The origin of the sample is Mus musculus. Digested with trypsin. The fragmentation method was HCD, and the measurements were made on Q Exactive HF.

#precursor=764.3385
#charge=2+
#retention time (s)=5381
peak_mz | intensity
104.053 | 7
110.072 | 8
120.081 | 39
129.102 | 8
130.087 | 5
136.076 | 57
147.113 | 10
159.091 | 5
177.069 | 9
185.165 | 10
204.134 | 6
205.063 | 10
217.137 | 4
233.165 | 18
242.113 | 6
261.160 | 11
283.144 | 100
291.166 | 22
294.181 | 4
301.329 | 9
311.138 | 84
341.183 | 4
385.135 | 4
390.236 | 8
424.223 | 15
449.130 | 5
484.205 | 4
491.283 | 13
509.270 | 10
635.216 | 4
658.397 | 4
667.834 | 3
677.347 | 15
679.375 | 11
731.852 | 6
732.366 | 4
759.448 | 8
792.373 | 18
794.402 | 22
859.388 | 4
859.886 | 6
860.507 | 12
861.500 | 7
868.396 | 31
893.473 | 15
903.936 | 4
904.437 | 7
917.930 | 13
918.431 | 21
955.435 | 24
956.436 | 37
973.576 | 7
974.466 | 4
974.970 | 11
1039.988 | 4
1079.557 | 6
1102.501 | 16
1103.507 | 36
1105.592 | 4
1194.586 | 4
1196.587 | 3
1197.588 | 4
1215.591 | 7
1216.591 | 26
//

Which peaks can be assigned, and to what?
147.113: y1; 294.181: y2; 509.270: y4; 679.375: y6; 794.402: y7; 893.473: y8; 1079.557: y9; 1194.586: y10; 205.063: b2; 449.130: b4; 635.216: b5; 129.102: y1-H2O; 130.087: y1-NH3; 177.069: a2; 120.081: immonium F; 159.091: immonium W

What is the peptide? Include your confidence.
{"TCEDWVDGISQFK": 0.90}

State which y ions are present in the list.
y1, y2, y4, y6, y7, y8, y9 and y10.

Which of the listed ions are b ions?
b2, b4 and b5.

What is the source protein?
Serine hydrolase BPHL (Bphl, Q8R164), residues 205 to 217.

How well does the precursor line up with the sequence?
From the calculated m/z, 764.3428, an error of -5.7 ppm follows.